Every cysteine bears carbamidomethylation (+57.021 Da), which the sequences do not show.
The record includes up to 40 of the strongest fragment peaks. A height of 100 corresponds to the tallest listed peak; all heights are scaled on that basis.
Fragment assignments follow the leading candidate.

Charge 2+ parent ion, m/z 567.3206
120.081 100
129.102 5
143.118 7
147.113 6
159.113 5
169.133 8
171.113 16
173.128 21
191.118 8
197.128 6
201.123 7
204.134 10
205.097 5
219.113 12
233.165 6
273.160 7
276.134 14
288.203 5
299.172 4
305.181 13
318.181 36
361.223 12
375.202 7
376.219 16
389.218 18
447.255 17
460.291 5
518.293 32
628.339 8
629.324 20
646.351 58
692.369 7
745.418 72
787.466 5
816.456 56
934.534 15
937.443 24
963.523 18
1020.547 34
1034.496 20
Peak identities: 120.081 imm(F), 129.102 y1-H2O, 143.118 a2, 147.113 y1, 171.113 b2, 191.118 internal FA-CO, 204.134 y2, 205.097 internal GF, 219.113 internal FA, 276.134 internal GFA, 299.172 internal AVQ, 305.181 y3, 318.181 b3, 361.223 a4, 375.202 internal GFAV, 376.219 y4, 389.218 b4, 447.255 y5, 518.293 y6, 628.339 y7-H2O, 629.324 y7-NH3, 646.351 y7, 745.418 y8, 816.456 y9, 963.523 y10, 1020.547 y11
Sequence: LGFAVQAAATGK
Est. probability: 99%
Mods: none
Monoisotopic mass: 1132.6241 Da
Precursor error: +2.3 ppm
Intensity explained: 81%
Bond coverage: 11 of 11
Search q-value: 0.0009
Termini: one end was not made by the enzyme
Order not fixed by the main ion series: none

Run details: This one is from Nicotiana benthamiana. The sample: material: leaf nuclear fractions and isolated Cajal bodies; extract: fluorescence-activated sorted nuclei and particles, crosslink reversed; method: label-free, Orbitrap Exploris 480, top20 HCD; pooled peak list. Enzyme used for proteolysis: trypsin. The peak lists were processed by MaxQuant, which moves fragments of known charge to their 1+ m/z.